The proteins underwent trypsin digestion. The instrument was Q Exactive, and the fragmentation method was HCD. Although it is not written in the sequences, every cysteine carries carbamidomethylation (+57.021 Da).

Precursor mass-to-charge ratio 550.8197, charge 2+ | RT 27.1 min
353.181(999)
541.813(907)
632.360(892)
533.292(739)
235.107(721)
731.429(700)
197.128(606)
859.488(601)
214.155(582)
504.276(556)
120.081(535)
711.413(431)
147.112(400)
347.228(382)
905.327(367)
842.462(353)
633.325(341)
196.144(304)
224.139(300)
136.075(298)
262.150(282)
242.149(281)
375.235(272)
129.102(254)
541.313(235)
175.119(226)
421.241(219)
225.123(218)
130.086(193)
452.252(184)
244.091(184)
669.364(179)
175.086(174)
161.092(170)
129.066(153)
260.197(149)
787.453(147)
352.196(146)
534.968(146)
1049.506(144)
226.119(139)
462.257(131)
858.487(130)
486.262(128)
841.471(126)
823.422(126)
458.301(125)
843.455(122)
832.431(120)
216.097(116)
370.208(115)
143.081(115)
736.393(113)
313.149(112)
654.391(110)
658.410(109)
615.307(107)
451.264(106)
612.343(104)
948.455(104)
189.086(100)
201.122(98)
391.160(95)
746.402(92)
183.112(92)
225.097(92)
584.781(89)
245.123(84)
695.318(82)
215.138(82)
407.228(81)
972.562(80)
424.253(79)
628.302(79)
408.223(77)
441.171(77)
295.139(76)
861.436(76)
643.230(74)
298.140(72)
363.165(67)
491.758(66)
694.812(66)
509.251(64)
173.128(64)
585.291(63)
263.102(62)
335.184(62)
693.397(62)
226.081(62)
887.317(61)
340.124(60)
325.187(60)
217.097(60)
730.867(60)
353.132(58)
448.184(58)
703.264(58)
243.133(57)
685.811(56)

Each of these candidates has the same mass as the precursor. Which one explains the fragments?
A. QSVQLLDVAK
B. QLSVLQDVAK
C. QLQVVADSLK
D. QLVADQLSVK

C, that is, QLQVVADSLK.

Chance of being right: 99%
Fragment annotation:
129.10  y1-H2O
130.09  y1-NH3
147.11  y1
173.13  int SL-CO
183.11  int SL-H2O
201.12  int SL
214.16  a2
224.14  b2-H2O
225.12  b2-NH3
242.15  b2
260.20  y2
347.23  y3
352.20  b3-H2O
353.18  b3-NH3
370.21  b3
421.24  y8-H2O^2
451.26  b4-H2O
452.25  b4-NH3
462.26  y4
533.29  y5
541.81  precursor-H2O^2
632.36  y6
731.43  y7
736.39  b7-H2O
823.42  b8-H2O
841.47  y8-H2O
842.46  y8-NH3
859.49  y8
972.56  y9